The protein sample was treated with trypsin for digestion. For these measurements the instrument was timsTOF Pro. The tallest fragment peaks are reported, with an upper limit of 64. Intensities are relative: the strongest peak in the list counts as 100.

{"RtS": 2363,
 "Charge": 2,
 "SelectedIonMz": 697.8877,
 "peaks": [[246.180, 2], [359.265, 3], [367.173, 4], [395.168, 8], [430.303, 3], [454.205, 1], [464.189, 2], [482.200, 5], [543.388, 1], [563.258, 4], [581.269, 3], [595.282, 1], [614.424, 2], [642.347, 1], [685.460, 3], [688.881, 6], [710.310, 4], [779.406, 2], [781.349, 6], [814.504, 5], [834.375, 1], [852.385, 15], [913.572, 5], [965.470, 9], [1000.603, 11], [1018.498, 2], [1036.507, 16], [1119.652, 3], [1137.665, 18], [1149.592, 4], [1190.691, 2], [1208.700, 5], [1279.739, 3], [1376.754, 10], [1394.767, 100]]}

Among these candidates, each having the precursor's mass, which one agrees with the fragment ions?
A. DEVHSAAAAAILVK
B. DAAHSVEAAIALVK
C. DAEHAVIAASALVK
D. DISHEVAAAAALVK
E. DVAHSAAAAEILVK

Candidate B. Matched fragment ions of the b and y series: 11 for A, 21 for B, 8 for C, 7 for D and 7 for E.

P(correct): 0.99
What each peak is:
y2	246.180
y3	359.265
a4	367.173
b4	395.168
y4	430.303
a5	454.205
b5-H2O	464.189
b5	482.200
y5	543.388
b6-H2O	563.258
b6	581.269
y6	614.424
y7	685.460
precursor-H2O++	688.881
b7	710.310
b8	781.349
y8	814.504
b9-H2O	834.375
b9	852.385
y9	913.572
b10	965.470
y10	1000.603
b11-H2O	1018.498
b11	1036.507
y11-H2O	1119.652
y11	1137.665
b12	1149.592
y12-H2O	1190.691
y12	1208.700
y13	1279.739
precursor	1394.767